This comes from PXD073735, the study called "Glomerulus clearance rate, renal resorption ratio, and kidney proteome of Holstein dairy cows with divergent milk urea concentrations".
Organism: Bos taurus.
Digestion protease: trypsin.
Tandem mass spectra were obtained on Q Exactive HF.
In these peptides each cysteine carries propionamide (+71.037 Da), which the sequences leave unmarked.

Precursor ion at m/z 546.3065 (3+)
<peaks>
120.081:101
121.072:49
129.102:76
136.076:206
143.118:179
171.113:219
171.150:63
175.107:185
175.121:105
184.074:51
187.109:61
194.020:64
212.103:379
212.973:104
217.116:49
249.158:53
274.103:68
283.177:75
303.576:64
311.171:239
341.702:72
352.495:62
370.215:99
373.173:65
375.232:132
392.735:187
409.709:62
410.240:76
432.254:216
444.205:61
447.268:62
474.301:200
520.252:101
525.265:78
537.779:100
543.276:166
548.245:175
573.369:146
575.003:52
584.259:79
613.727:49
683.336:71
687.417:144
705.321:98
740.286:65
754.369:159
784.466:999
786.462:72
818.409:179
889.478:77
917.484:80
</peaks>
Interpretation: VAVSADPNVPNVVVTR - 0.99
Modified residues: none; Molecular formula: C71H121N21O23; Explained intensity: 55%; Bonds covered: 9 of 15; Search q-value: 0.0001; Observed mass: 1635.898 Da; Order not shown by the fragments: V1-A2, V3-D6, P7-N8, V14-T15
Peak identities:
<peaks>
120.081:101 ?
121.072:49 ?
129.102:76 ?
136.076:206 ?
143.118:179 a2+
171.113:219 b2+
171.150:63 ?
175.107:185 ?
175.121:105 y1+
184.074:51 ?
187.109:61 int. VS
194.020:64 ?
212.103:379 int. PN
212.973:104 ?
217.116:49 ?
249.158:53 ?
274.103:68 int. SAD
283.177:75 ?
303.576:64 ?
311.171:239 int. PNV
341.702:72 ?
352.495:62 ?
370.215:99 ?
373.173:65 int. VSAD
375.232:132 y3+
392.735:187 y7++
409.709:62 ?
410.240:76 b5-H2O+
432.254:216 ?
444.205:61 ?
447.268:62 ?
474.301:200 y4+
520.252:101 ?
525.265:78 b6-H2O+
537.779:100 ?
543.276:166 b6+
548.245:175 ?
573.369:146 y5+
575.003:52 ?
584.259:79 ?
613.727:49 ?
683.336:71 ?
687.417:144 y6+
705.321:98 ?
740.286:65 ?
754.369:159 b8+
784.466:999 y7+
786.462:72 ?
818.409:179 ?
889.478:77 ?
917.484:80 ?
</peaks>